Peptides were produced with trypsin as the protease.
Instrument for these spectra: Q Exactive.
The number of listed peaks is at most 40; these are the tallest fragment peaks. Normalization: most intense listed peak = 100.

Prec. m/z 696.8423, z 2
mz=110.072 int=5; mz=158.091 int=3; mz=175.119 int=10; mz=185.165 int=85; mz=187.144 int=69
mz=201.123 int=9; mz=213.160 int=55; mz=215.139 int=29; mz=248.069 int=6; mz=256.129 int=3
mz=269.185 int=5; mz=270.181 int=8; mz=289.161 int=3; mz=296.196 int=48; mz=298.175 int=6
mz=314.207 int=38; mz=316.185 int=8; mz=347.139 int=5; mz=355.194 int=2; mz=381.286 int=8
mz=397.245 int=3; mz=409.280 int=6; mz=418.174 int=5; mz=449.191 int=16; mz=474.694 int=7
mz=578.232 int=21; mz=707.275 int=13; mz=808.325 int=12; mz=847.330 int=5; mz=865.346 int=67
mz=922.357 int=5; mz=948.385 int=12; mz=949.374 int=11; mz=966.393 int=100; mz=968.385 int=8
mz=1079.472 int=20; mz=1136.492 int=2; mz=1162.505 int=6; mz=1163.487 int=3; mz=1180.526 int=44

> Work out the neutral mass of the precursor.
1391.670 Da, the result of (m/z minus 1.00728) times 2.

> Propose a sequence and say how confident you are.
* LVTITGTEEC(+57.02)NR (99%)

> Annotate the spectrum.
y1-NH3	158.091
y1	175.119
a2	185.165
internal-TI-CO	187.144
internal-VT	201.123
b2	213.160
internal-TI	215.139
y2	289.161
b3-H2O	296.196
internal-TIT-H2O	298.175
b3	314.207
internal-TIT	316.185
b4-H2O	409.280
y3	449.191
y8-H2O^2	474.694
y4	578.232
y5	707.275
y6	808.325
y7-H2O	847.330
y7	865.346
y8-H2O	948.385
y8-NH3	949.374
y8	966.393
y9	1079.472
y10-H2O	1162.505
y10-NH3	1163.487
y10	1180.526

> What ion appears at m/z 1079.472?
m/z 1079.472 is labelled y9, which refers to the last 9 residues (ITGTEECNR), charge 1+.

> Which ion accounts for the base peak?
The signal at m/z 966.393 is annotated y8: the last 8 residues (TGTEECNR), charge 1+.

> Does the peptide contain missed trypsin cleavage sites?
No site was missed.